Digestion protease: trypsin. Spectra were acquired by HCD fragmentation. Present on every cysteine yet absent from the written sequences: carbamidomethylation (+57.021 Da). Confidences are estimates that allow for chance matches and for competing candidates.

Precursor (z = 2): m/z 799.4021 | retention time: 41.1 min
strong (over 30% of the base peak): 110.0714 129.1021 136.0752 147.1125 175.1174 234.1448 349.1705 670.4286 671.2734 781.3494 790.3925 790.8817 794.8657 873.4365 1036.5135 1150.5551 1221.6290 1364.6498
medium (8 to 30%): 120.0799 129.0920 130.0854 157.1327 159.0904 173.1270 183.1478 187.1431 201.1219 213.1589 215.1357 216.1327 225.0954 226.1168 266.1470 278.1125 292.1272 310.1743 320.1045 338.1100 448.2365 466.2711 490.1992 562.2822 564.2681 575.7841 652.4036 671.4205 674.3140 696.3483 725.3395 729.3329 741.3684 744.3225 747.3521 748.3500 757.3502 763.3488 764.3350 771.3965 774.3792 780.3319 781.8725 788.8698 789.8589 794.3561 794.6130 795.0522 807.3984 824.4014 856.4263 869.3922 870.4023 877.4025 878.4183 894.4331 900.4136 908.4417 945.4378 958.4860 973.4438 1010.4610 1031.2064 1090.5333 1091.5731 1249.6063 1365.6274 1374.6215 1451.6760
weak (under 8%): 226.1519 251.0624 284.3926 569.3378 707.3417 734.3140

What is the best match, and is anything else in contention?
QNLRFDVYNVDSK
Estimated confidence: 99%

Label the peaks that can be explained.
120.0799 is immonium F, 129.1021 is y1-18, 130.0854 is y1-17, 136.0752 is immonium Y, 147.1125 is y1, 216.1327 is y2-18, 225.0954 is b2-18, 234.1448 is y2, 278.1125 is internal-YN, 349.1705 is y3, 448.2365 is y4, 562.2822 is y5, 575.7841 is b9(2+), 674.3140 is b11-17(2+), 707.3417 is y6-18, 725.3395 is y6, 757.3502 is b6-17, 774.3792 is b6, 790.3925 is parent-18(2+), 790.8817 is parent-17(2+), 807.3984 is y7-17, 824.4014 is y7, 856.4263 is b7-17, 873.4365 is b7, 1036.5135 is b8, 1150.5551 is b9, 1221.6290 is a10, 1249.6063 is b10, 1364.6498 is b11, 1451.6760 is b12

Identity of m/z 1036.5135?
The identity of the m/z 1036.5135 peak is b8: the first 8 residues (QNLRFDVY), charge 1+.